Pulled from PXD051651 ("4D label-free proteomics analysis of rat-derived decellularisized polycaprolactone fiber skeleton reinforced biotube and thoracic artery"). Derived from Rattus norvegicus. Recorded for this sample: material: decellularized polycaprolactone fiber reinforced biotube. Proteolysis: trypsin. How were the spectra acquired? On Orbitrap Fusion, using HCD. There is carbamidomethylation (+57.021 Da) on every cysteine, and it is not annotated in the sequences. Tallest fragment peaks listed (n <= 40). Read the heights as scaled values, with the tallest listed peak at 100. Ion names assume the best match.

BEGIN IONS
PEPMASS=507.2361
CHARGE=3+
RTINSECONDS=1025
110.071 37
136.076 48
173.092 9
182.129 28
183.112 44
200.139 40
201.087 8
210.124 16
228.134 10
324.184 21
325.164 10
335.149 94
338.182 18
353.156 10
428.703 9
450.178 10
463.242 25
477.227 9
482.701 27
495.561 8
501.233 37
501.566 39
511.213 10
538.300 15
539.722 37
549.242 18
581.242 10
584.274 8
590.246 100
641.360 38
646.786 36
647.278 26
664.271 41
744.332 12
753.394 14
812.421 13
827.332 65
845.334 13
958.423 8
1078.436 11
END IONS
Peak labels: y(10)++ at 590.246, y(2) at 335.149, y(6) at 827.332, Imm-Y at 136.076, y(5) at 664.271, a(2) at 200.139, prec-NH3+++ at 501.566, Imm-H at 110.071, prec-H2O+++ at 501.233, y(9)++ at 539.722, y(11)++ at 646.786, y(7)++ at 482.701, y(4) at 549.242, b(7)-H2O++ at 338.182, b(2)-H2O at 210.124, b(6)-H2O at 538.300, y(9) at 1078.436, y(8)++ at 511.213, y(3) at 450.178, internal TGGH at 353.156, y(10)-H2O++ at 581.242, b(2) at 228.134, b(9)-H2O++ at 477.227, b(11)-H2O++ at 584.274
Proposed peptide: QVITGGHYDVDCR
Confidence: 99%
Modified residues: only the fixed ones
Monoisotopic mass: 1518.6885 Da
Backbone bonds with an ion: 10 of 12
Neutral mass: 1518.686 Da
Stretches of unproven order: Q1-V2, C12-R13